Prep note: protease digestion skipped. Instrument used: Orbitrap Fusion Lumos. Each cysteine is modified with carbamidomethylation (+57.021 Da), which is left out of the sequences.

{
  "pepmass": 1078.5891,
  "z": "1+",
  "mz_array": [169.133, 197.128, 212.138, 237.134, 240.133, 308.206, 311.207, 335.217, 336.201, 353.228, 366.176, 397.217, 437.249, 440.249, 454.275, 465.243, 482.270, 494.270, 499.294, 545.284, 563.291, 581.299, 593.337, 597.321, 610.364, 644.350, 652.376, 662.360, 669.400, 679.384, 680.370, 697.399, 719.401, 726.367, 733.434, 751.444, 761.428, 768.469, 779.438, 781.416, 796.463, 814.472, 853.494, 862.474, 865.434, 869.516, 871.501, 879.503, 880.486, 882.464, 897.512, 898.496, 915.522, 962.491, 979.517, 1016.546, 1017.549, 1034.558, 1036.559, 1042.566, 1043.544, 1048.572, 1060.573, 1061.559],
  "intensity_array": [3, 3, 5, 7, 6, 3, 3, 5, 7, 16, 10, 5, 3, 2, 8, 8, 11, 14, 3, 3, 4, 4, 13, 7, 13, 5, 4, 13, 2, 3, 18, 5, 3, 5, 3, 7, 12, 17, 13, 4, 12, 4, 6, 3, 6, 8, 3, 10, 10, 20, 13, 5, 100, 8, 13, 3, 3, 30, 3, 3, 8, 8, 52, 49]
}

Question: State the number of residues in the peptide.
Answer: Length: 9 residues.

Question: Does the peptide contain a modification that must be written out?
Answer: No modification to report.

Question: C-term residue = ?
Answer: Y, that is, tyrosine.

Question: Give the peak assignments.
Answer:
m/z 597.32: y5
m/z 726.37: y6
m/z 882.46: y7
m/z 979.52: y8
m/z 197.13: b2
m/z 353.23: b3
m/z 482.27: b4
m/z 610.36: b5
m/z 697.40: b6
m/z 796.46: b7
m/z 897.51: b8
m/z 865.43: y7-NH3
m/z 962.49: y8-NH3
m/z 465.24: b4-NH3
m/z 593.34: b5-NH3
m/z 679.38: b6-H2O
m/z 680.37: b6-NH3
m/z 779.44: b7-NH3
m/z 879.50: b8-H2O
m/z 880.49: b8-NH3
m/z 169.13: a2
m/z 454.28: a4
m/z 669.40: a6
m/z 768.47: a7
m/z 869.52: a8
m/z 1060.57: prec-H2O
m/z 1061.56: prec-NH3

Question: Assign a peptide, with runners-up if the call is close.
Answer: VPREKSVTY (confidence 0.99)

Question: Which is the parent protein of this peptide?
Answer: Nuclear pore complex protein Nup98-Nup96 (NUP98, P52948, Homo sapiens), residues 1118 to 1126.

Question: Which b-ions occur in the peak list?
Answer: b2, b3, b4, b5, b6, b7 and b8.

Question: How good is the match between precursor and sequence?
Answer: A theoretical m/z of 1078.5891 puts the error at 0.0 ppm.